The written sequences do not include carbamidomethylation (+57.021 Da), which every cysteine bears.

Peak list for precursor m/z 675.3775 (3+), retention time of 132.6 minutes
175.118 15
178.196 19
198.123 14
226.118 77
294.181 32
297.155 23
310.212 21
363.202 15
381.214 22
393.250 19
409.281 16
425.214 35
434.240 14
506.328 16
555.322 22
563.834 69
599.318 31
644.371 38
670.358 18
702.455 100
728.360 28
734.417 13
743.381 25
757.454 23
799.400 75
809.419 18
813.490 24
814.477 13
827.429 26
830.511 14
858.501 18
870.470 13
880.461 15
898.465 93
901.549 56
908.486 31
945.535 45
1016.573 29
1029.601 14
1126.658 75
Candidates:
  APPSVFAEVPQAQPVLVFK, very high
PTMs: none; Calculated mass: 2023.1142 Da; Precursor mass error: -1.8 ppm; Matched intensity: 72%; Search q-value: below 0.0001; Species: Homo sapiens; Observed mass: 2023.111 Da; Order taken from the database: A1-F6, P14-V15, F18-K19
Peak labels:
| m/z | ion |
|---|---|
| 198.123 | int PQ-CO |
| 226.118 | int PQ |
| 294.181 | y(2) |
| 297.155 | int PQA |
| 310.212 | int PVL |
| 381.214 | int PPSV |
| 393.250 | y(3) |
| 409.281 | int PVLV |
| 425.214 | int PQAQ |
| 434.240 | b(5)-H2O |
| 506.328 | y(4) |
| 555.322 | y(10)-NH3 2+ |
| 563.834 | y(10) 2+ |
| 599.318 | b(6) |
| 670.358 | b(7) |
| 702.455 | y(6) |
| 799.400 | b(8) |
| 813.490 | y(7)-NH3 |
| 830.511 | y(7) |
| 870.470 | a(9) |
| 880.461 | b(9)-H2O |
| 898.465 | b(9) |
| 901.549 | y(8) |
| 1029.601 | y(9) |
| 1126.658 | y(10) |

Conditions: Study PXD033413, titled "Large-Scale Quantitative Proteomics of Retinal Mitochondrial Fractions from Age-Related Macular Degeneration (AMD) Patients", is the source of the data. The biological source of the sample is Homo sapiens. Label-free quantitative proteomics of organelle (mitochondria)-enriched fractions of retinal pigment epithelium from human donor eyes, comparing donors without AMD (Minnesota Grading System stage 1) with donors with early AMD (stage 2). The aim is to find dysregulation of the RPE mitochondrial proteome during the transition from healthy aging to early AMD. Digestion was done with trypsin. The data come from Orbitrap Fusion Lumos.